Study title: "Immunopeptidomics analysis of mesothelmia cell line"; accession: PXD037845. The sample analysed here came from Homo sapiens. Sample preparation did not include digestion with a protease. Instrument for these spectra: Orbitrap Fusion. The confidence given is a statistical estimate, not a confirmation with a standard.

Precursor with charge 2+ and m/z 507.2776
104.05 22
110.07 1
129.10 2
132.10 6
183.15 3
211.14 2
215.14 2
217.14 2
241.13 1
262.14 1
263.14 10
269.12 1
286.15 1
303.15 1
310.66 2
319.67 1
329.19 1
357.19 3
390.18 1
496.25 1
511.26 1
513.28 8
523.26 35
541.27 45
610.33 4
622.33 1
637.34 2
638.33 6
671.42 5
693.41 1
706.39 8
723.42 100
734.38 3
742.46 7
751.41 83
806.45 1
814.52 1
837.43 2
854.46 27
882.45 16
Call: REAPSPLMI
Estimated probability: 0.99
PTMs: none
Chemical formula: C44H76N12O13S
Monoisotopic mass: 1012.5376 Da
Taxon: Homo sapiens
Measured neutral mass: 1012.541 Da
Labelled peaks:
104.05: imm M
132.10: y1+
183.15: int(PL-CO)
211.14: int(PL)
262.14: b5-H2O++
263.14: y2+
269.12: b2-NH3+
286.15: b2+
310.66: b6-H2O++
319.67: b6++
329.19: a3+
357.19: b3+
513.28: a5+
523.26: b5-H2O+
541.27: b5+
610.33: a6+
638.33: b6+
723.42: a7+
734.38: b7-NH3+
751.41: b7+
854.46: a8+
882.45: b8+